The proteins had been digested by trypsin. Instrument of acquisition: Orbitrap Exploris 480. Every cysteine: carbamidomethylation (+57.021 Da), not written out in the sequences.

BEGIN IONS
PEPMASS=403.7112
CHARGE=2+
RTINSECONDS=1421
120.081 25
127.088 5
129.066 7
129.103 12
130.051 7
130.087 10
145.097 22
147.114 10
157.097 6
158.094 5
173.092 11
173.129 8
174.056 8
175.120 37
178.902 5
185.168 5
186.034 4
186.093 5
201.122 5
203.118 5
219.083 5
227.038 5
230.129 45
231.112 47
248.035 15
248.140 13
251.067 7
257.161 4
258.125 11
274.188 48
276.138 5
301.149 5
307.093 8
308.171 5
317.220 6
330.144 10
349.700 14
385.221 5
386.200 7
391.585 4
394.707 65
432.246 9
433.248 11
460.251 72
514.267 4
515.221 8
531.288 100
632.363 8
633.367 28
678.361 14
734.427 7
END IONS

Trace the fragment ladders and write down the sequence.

The precursor ion (m/z 403.7112, charge 2+) has a neutral mass of 805.408 Da.

y ions, from the C-terminus, starting at water plus a proton (19.018):
y1 175.120: +156.102 = R
y2 274.188: +99.068 = V
y? 460.251: +186.063 = possibly W, or A + D, or E + G (order not shown)
y? 531.288: +71.037 = A
y? 678.361: +147.073 = F
Spacing between the final y ion and MH+: 128.05 = Q

Result: QFA<gap 186.063>VR, incomplete where a mass is shown.

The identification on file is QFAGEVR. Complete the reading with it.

- GE: calculated 186.064, observed 186.063
The whole peptide comes to 805.408 Da, against 805.408 measured.

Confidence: 0.99
Peak assignments: 531.288: y5, 460.251: y4, 394.707: precursor-18^2, 274.188: y2, 175.120: y1, 120.081: F immonium, 678.361: y6, 248.140: a2, 258.125: b2-18, 330.144: b3-17, 515.221: b5-18, 129.066: AG internal, 386.200: y3-17, 385.221: y3-18, 158.094: y1-17, 276.138: b2, 257.161: y2-17, 514.267: y5-17